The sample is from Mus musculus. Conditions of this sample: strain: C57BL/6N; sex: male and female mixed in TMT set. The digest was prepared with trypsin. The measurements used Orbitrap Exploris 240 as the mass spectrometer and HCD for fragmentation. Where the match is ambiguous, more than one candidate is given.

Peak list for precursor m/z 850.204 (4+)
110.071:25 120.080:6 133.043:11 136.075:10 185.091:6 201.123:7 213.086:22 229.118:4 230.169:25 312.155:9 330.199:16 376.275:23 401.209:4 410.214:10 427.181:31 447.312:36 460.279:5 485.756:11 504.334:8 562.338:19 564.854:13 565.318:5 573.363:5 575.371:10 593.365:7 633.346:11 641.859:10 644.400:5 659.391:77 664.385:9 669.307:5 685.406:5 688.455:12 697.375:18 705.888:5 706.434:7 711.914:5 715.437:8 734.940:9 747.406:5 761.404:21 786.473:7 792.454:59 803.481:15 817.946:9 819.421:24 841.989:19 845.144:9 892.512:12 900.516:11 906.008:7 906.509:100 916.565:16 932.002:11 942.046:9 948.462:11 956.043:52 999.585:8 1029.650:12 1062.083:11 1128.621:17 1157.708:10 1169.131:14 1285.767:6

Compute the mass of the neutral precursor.
First m/z − 1.00728, then × 4: 3396.787 Da.

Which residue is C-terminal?
Lysine, i.e. K.

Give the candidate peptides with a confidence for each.
(tmt)-LEGELK(tmt)GPSVDVEVPDVDLEC(cam)PDAK(tmt) - 0.99

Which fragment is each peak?
y1 376.28, y2 447.31, y3 562.34, y4 659.39, y4^2 330.20, y5 819.42, y5^2 410.21, y6 948.46, b6^2 564.85, b7^2 593.37, b9^2 685.41, b10^2 734.94, b11^2 792.45, b12^2 841.99, b13^2 906.51, b14^2 956.04, b16^2 1062.08, b18^2 1169.13, y5-H2O^2 401.21, int PS 185.09, int VE-CO 201.12, int PD 213.09, int VE 229.12, int VPD 312.16, int PDVD 427.18, int PDVDLE 669.31, immonium C(cam) 133.04, tag ion 230.17
Further peaks fit a co-eluting peptide: (tmt)-MVLAAAGGVEHQQLLDLAQK(tmt) (3+, m/z 850.82): b2 460.28, y2 504.33, b3 573.36, y3 575.37, b4 644.40, y4 688.46, b5 715.44, b6 786.47, y5 803.48, b8 900.52, y6 916.57, b9 999.59, y7 1029.65, b10 1128.62, y8 1157.71, y9 1285.77